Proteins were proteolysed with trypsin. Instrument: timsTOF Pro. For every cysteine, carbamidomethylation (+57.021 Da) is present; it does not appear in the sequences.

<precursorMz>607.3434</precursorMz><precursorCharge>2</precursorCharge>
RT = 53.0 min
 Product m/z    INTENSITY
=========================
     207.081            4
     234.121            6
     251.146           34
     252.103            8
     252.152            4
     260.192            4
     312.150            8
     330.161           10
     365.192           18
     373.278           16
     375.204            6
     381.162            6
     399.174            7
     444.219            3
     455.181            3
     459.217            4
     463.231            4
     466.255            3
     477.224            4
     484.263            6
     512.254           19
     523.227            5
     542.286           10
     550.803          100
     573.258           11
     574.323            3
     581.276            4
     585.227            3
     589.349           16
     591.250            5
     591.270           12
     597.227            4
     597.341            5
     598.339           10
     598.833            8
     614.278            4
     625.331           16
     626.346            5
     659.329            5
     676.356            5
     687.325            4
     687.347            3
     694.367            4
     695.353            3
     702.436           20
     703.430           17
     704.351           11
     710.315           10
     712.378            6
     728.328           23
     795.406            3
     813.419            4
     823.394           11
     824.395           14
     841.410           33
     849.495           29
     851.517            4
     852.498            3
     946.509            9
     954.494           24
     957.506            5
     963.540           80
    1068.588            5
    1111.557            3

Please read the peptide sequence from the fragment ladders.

The neutral mass calculated from the precursor m/z 607.3434 and charge 2+ is 1212.672 Da.

y ladder as read from the C-terminus, with water plus a proton (19.018) as the base:
y2 260.192: +241.174 = a gap that may be K + L/I (this step gives no order)
y3 373.278: +113.086 = L/I
y5 589.349: +216.071 = a gap that may be D + T, or E + S (this step gives no order)
y6 702.436: +113.087 = L/I
y7 849.495: +147.059 = F
y8 963.540: +114.045 = N
How far from the last y ion to MH+? 250.14 = a gap that may be H + L/I (this step gives no order)

b series, reading in from the N-terminus, initial value a proton (1.007):
b2 251.146: +250.139 = a gap that may be H + L/I (this step gives no order)
b3 365.192: +114.046 = N
b4 512.254: +147.062 = F
b5 625.331: +113.077 = L/I
b6 712.378: +87.047 = S
b7 841.410: +129.032 = E
b8 954.494: +113.084 = L/I
From the final b ion to the full peptide (MH+, water subtracted): 241.17 = a gap that may be K + L/I (this step gives no order)

These singly charged ions give only part of the sequence: <250.139>NFLSEL<241.174>. I and L are not distinguished.

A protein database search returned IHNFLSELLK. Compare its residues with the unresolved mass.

The gap of 250.139 is IH, calculated 250.143.
The gap of 241.174 is LK, calculated 241.179.
The peptide's calculated mass is 1212.687 Da.

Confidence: very strong
Annotation: {"y9++": 550.803, "y8": 963.540, "b2": 251.146, "b7": 841.410, "y7": 849.495, "b8": 954.494, "y6": 702.436, "b4": 512.254, "b3": 365.192, "y5": 589.349, "y3": 373.278, "b5": 625.331, "b7-NH3": 824.395, "b7-H2O": 823.394, "internal LSE": 330.161, "y9-NH3++": 542.286, "precursor-H2O++": 598.339, "y8-NH3": 946.509, "internal LSE-H2O": 312.150, "precursor-NH3++": 598.833, "internal HNF": 399.174, "b6": 712.378, "a4": 484.263, "a5": 597.341, "a7": 813.419, "b6-H2O": 694.367, "y2": 260.192, "b6-NH3": 695.353}